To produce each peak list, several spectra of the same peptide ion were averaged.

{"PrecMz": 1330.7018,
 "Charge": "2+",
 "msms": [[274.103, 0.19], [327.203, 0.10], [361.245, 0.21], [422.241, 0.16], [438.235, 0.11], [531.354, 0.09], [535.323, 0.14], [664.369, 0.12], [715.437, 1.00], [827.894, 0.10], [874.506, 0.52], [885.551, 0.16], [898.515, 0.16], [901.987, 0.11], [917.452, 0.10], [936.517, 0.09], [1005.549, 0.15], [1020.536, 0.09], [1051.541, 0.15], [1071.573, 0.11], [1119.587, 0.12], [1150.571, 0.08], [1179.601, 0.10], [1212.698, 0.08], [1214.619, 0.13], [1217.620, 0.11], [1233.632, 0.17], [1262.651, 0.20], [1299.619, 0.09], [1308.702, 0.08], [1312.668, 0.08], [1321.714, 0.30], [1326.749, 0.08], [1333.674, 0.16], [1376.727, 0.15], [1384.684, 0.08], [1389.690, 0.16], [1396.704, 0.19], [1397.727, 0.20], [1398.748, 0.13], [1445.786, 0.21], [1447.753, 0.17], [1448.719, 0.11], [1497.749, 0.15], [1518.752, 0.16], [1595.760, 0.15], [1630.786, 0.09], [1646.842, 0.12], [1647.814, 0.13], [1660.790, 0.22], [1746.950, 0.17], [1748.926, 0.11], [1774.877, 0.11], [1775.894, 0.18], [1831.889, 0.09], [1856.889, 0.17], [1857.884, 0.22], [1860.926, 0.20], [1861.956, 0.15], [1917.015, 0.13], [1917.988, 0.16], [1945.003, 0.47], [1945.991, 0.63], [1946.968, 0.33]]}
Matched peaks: y3 (361.25); y5 (531.35); y13(2+) (664.37); y7 (715.44); y9 (885.55); b8 (1020.54); y20(2+) (1071.57); b21(2+) (1150.57); y12 (1212.70); y22(2+) (1217.62); b10 (1262.65); precursor-H2O(2+) (1321.71); b11 (1333.67); y14 (1398.75); b12 (1448.72); b14-NH3 (1630.79); b14 (1647.81); b15 (1775.89); a17 (1917.99); b17 (1945.99); b17 13C (1946.97)
Hits: {"LLYEMVDREIAN(deam)AQQGLPSGITLK": "good"}
Modified residues: deamidation on N12
Elemental formula: C117H194N30O38S
Calculated monoisotopic mass: 2659.3891 Da
Share of listed intensity explained: 40%
Protein's organism: Escherichia coli
Order not fixed by the main ion series: Y3-E4, M5-R8, E9-I10, A13-Q14, G16-L17, P18-S19, G20-I21, T22-K24

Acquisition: The biological material was derived from Escherichia coli. Frag. method: HCD.